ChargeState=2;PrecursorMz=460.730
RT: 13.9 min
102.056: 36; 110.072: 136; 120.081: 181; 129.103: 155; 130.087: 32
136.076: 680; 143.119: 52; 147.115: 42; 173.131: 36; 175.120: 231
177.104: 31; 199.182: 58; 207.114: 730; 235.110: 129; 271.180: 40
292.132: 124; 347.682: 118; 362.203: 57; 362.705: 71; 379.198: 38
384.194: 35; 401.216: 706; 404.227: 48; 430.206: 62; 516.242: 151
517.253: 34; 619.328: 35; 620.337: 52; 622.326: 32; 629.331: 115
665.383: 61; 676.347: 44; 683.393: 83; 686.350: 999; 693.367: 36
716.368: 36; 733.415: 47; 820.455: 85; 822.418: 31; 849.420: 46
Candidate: AYGLDPER
ID confidence: 0.99
Modifications: none; Chemical formula: C40H61N11O14; Calculated mass: 919.4399 Da; Matched intensity: 70%; Bonds covered: 6 of 7; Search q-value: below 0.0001; Source protein: Acyl-ACP thioesterase (DEACI_1555, A0A8S0WG58); Position in protein: 134-141; Protein's organism: Acididesulfobacillus acetoxydans; Neutral mass: 919.445 Da
Marked peaks: imm E = 102.056; imm Y = 136.076; y1 = 175.120; a2 = 207.114; b2 = 235.110; b3 = 292.132; y3-NH3 = 384.194; y3 = 401.216; y4 = 516.242; y5 = 629.331; y6 = 686.350; y7 = 849.420

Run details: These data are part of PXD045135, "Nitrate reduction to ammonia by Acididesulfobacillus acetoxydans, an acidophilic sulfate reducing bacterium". The sample was sourced from Acididesulfobacillus acetoxydans. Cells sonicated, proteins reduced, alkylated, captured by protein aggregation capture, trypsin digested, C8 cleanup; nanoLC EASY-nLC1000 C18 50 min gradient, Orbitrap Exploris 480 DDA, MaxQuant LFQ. Experimental condition: strain: DSM 29876; material: cells; medium: anoxic basal medium with glycerol and yeast extract; time: mid-exponential phase; treatment: nitrate as electron acceptor (20 mM nitrate). The digestion used trypsin. Instrument = Orbitrap Exploris 480; fragmentation = HCD.